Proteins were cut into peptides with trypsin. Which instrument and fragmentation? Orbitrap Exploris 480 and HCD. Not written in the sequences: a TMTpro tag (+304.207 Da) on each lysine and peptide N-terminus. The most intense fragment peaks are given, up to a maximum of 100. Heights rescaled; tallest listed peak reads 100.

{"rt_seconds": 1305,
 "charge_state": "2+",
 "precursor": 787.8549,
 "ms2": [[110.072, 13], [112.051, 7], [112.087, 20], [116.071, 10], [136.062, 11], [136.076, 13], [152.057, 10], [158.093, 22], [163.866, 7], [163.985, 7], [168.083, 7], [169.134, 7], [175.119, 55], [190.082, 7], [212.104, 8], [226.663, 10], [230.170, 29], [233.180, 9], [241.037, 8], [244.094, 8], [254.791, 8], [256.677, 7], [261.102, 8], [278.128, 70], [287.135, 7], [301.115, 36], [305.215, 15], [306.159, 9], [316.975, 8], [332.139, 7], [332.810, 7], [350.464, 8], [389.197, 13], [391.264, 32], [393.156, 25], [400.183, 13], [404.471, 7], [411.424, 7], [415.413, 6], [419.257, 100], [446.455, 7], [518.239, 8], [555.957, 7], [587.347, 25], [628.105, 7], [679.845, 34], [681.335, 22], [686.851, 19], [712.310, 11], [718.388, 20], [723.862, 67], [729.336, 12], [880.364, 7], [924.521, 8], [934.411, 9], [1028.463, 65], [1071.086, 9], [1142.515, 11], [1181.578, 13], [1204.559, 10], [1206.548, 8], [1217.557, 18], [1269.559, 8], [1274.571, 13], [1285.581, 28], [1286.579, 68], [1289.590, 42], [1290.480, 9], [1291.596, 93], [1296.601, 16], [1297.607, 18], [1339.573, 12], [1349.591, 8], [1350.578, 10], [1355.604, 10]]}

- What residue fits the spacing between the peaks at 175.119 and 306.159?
  A residue mass of 131.040, that of methionine (M), matches the observed gap of 131.040.

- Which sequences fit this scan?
  NPAMM(ox)QEM(ox)MR
Confidence: high, 90%

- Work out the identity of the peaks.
  112.087 -> immonium R-NH3 | 158.093 -> y1-NH3 | 175.119 -> y1 | 305.215 -> intact tag | 306.159 -> y2 | 389.197 -> y3-CH4SO | 391.264 -> a1 | 419.257 -> b1 | 518.239 -> y4-CH4SO | 587.347 -> b3 | 718.388 -> b4 | 1269.559 -> b8

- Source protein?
  Ubiquilin-4 (UBQLN4, Q9NRR5), residues 254 to 263 (not unique: other genes encoding it, 2).

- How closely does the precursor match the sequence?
  The calculated m/z is 787.8596, so the error is -5.9 ppm.

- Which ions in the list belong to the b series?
  b1, b3, b4 and b8.